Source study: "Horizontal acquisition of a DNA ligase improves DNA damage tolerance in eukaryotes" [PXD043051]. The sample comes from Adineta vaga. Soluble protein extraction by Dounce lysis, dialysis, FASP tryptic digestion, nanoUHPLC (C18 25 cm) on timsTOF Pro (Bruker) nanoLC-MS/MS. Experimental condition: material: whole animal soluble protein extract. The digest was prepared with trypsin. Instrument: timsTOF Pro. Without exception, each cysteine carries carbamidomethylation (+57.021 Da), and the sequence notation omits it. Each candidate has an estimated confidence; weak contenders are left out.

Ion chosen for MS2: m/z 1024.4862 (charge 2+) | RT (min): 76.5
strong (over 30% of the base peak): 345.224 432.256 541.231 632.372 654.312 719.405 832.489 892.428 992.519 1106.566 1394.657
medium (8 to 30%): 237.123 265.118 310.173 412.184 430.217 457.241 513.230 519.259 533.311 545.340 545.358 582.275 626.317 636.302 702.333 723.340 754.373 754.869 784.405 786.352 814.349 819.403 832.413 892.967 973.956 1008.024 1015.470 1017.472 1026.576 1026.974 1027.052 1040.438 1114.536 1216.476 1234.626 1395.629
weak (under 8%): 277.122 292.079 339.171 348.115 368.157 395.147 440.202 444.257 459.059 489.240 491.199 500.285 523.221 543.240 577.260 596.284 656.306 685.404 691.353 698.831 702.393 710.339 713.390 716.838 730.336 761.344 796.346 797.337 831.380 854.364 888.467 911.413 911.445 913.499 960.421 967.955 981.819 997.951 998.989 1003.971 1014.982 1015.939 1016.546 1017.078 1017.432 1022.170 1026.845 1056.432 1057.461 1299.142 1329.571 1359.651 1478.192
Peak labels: 345.22 is y3 +GLR; 432.26 is y4 +S; 545.34 is y5 +L; 632.37 is y6 +S; 719.41 is y7 +S; 832.49 is y8 +L; 992.52 is y9 +C; 1106.57 is y10 +N; 1234.63 is y11 +Q; 1394.66 is y12 +C; 754.37 is y13(2+) +L; 892.43 is y15(2+) +FE; 973.96 is y16(2+) +Y; 265.12 is b2 +TY; 412.18 is b3 +F; 541.23 is b4 +E; 654.31 is b5 +L; 814.35 is b6 +C; 1056.43 is b8 +QN; 1216.48 is b9 +C; 1329.57 is b10 +L; 523.22 is b4-H2O; 636.30 is b5-H2O; 237.12 is a2; 626.32 is a5; 786.35 is a6; 1015.47 is parent-H2O(2+); 754.87 is y13(2+) M+1
Proposed sequence: TYFELCQNCLSSLSGLR
How sure: 0.99
PTMs: only the fixed ones | Monoisotopic mass: 2046.9503 Da | Matched intensity: 60% | Bonds covered: 14 of 16 | Measured neutral mass: 2046.958 Da | Order not shown by the fragments: G15-R17